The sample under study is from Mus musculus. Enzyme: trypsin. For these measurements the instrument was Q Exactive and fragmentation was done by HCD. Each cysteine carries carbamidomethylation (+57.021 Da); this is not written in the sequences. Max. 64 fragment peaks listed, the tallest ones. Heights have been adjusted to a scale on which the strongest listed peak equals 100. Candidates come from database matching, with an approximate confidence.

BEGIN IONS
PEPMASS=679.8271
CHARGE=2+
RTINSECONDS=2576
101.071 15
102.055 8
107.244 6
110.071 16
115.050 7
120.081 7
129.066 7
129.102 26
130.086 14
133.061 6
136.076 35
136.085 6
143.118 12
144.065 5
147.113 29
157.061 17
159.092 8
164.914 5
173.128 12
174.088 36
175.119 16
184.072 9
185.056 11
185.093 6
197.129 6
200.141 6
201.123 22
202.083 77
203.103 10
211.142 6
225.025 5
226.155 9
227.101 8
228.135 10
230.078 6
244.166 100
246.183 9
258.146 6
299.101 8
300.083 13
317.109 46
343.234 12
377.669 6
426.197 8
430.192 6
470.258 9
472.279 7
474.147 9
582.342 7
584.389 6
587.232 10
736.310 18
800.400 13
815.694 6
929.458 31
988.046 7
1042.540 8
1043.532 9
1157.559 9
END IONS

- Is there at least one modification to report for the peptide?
  Nope.

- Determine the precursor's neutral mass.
  In daltons, 1357.640, from (m/z − 1.00728) × 2.

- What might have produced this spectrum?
  NSDIEDDNIVPK
Certainty: 99%

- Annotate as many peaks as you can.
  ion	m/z
y1	147.113
y2	244.166
y3	343.234
y8	929.458
y9	1042.540
y10	1157.559
b2	202.083
b3	317.109
b4	430.192
y1-18	129.102
y1-17	130.086
y2-18	226.155
b2-18	184.072
b2-17	185.056
b3-18	299.101
b3-17	300.083
a2	174.088
internal VP	197.129
internal NI-28	200.141
internal NI	228.135
internal DN	230.078
internal EDDN	474.147
immonium E	102.055

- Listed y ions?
  y1, y2, y3, y8, y9 and y10.

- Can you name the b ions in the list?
  b2, b3 and b4.

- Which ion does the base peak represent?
  Assignment for m/z 244.166: y2, i.e. the last 2 residues (PK), charge 1+.